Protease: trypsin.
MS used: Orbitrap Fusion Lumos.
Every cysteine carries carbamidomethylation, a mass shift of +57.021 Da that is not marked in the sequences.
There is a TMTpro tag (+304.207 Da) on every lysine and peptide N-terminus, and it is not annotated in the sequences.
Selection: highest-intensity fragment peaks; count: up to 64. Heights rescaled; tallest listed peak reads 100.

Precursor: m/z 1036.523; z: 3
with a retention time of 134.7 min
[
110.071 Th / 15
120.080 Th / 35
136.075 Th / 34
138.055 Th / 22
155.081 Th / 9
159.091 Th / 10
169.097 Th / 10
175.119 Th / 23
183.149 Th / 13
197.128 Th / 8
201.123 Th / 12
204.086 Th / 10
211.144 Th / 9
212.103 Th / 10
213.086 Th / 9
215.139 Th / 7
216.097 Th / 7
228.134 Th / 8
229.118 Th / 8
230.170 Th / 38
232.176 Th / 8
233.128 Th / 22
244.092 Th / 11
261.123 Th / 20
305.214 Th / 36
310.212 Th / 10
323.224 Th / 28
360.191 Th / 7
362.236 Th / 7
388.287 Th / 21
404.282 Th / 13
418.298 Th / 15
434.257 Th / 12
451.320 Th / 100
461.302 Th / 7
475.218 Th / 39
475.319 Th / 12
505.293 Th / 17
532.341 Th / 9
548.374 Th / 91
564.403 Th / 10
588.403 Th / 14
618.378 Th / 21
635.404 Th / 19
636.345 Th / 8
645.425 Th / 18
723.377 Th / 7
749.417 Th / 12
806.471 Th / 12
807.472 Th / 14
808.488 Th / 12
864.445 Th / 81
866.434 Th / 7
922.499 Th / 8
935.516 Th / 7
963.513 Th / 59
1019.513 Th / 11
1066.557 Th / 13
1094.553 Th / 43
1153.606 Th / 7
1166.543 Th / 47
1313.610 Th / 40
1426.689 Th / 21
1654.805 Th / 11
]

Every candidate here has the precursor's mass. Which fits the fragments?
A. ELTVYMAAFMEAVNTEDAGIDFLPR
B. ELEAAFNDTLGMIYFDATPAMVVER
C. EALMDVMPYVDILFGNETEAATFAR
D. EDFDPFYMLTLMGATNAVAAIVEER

C; EALMDVMPYVDILFGNETEAATFAR. Matches (b and y ions) = 2 for A, 2 for B, 14 for C and 2 for D.

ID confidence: probable, 90%
Assignments: y1 (175.119) | y6 (636.345) | y8 (866.434) | y11 (1166.543) | y12 (1313.610) | y13 (1426.689) | y15 (1654.805) | b1 (434.257) | b2 (505.293) | b3 (618.378) | b4 (749.417) | b5 (864.445) | b6 (963.513) | b7 (1094.553) | a6 (935.516) | a7 (1066.557) | int. PYV (360.191) | int. PYVD (475.218) | Imm-F (120.080) | Imm-Y (136.075) | cleaved tag (305.214)